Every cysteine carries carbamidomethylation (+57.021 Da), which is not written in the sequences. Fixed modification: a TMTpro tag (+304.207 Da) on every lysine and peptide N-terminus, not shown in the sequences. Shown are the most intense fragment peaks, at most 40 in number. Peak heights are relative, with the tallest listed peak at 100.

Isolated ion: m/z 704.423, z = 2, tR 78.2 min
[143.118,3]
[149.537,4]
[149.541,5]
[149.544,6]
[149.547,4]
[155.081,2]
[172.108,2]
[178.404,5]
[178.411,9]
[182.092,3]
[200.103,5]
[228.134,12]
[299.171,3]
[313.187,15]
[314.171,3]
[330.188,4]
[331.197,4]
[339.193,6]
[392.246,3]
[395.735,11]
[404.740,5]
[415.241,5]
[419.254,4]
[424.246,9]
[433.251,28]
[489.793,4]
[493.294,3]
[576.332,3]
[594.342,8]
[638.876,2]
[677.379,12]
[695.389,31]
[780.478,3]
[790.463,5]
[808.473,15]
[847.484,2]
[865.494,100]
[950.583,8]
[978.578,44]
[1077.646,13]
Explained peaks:
172.108 internal-QA-CO
200.103 internal-QA
228.134 internal-VQ
299.171 internal-VQA
313.187 y3-H2O
314.171 y3-NH3
331.197 y3
392.246 b1
493.294 b2
576.332 b3-H2O
594.342 b3
677.379 b4-H2O
695.389 b4
780.478 a5
790.463 b5-H2O
808.473 b5
847.484 b6-H2O
865.494 b6
950.583 a7
978.578 b7
1077.646 b8
Proposed peptide: STTTIGLVQAL
Conf.: 0.99
Mods: only the fixed ones; Calculated mass: 1406.8305 Da; Explained intensity: 71%; Backbone bonds with an ion: 8 of 10; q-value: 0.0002; Source protein: C-1-tetrahydrofolate synthase, cytoplasmic (MTHFD1, P11586); Protein positions: 387-397; Termini: one end was not made by the enzyme; Order not fixed by the main ion series: Q9-L11

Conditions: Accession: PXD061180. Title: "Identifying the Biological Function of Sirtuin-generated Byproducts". Species sampled: Homo sapiens. Recorded for this sample: strain: HCT116; material: cell lysate; extract: soluble fraction after 48-58 °C heat gradient; multiplexed treatments: water control, O-acetyl-ADP-ribose, ADP-ribose, nicotinamide, NAD, AMP (1 mM each). The proteins had been digested by trypsin. The fragmentation method was HCD, and the measurements were made on Orbitrap Fusion Lumos.